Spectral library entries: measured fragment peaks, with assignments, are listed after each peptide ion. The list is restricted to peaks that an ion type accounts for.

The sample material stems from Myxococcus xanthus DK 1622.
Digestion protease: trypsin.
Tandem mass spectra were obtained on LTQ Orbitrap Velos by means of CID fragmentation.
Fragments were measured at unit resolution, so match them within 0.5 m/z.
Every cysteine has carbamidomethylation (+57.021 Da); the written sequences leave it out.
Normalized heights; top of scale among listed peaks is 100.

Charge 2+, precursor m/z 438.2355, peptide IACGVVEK
157.06 12 a2
185.07 22 b2
345.24 30 b3
384.13 12 b4-H2O
428.84 100 precursor-H2O++
531.32 22 y5
532.31 5 y5 isotope
691.36 83 y6
692.32 21 y6 isotope
762.38 22 y7
Chance of being right: 95%

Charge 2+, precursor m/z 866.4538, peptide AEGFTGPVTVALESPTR
373.20 14 y3
405.30 7 b4
460.27 51 y4
461.41 17 y4 isotope
488.21 15 b5-H2O
563.34 11 b6
589.27 28 y5
590.39 8 y5 isotope
702.43 44 y6
703.31 9 y6 isotope
738.06 7 y14++
759.44 17 b8
766.74 26 y15++
773.50 81 y7
774.51 30 y7 isotope
842.49 15 b9-H2O
941.50 21 b10-H2O
942.55 8 b10-H2O isotope
959.60 16 b10
960.50 9 b10 isotope
973.60 59 y9
974.64 27 y9 isotope
1012.54 13 b11-H2O
1030.56 13 b11
1072.79 8 y10
1169.75 75 y11
1170.71 40 y11 isotope
1226.80 100 y12
1227.73 47 y12 isotope
1254.68 14 b13-H2O
1272.75 23 b13
1273.76 12 b13 isotope
1327.83 52 y13
1328.77 34 y13 isotope
1359.90 10 b14
1360.95 7 b14 isotope
Chance of being right: 99%